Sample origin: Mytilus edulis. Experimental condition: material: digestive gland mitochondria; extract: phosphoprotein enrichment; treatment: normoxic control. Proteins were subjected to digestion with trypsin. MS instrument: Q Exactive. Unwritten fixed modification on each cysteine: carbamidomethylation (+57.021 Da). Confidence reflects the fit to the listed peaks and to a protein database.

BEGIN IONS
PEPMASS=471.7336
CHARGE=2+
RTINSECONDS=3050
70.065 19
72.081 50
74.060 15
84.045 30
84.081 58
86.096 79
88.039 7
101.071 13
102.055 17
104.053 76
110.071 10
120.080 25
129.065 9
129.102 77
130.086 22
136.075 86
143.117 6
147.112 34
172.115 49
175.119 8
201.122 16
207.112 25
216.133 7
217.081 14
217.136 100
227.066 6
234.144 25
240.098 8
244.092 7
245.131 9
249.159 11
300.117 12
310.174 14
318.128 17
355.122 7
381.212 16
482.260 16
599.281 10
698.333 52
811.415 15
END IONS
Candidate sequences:
1. MLSETFSK	very high, 99%
Modified residues: none
Molecular formula: C41H67N9O14S
Monoisotopic mass: 941.4528 Da
Intensity explained: 68%
Bonds covered: 6 of 7
Observed mass: 941.453 Da
Order not fixed by the main ion series: S3-E4
Matched peaks:
74.060 → immonium T
84.045 → immonium E-H2O
84.081 → immonium K-NH3
86.096 → immonium L/I
102.055 → immonium E
104.053 → immonium M
120.080 → immonium F
129.102 → y1-H2O
130.086 → y1-NH3
147.112 → y1
201.122 → LS internal
216.133 → y2-H2O
217.081 → SE internal
217.136 → a2
234.144 → y2
245.131 → b2
300.117 → SET-H2O internal
318.128 → SET internal
381.212 → y3
482.260 → y4
698.333 → y6
811.415 → y7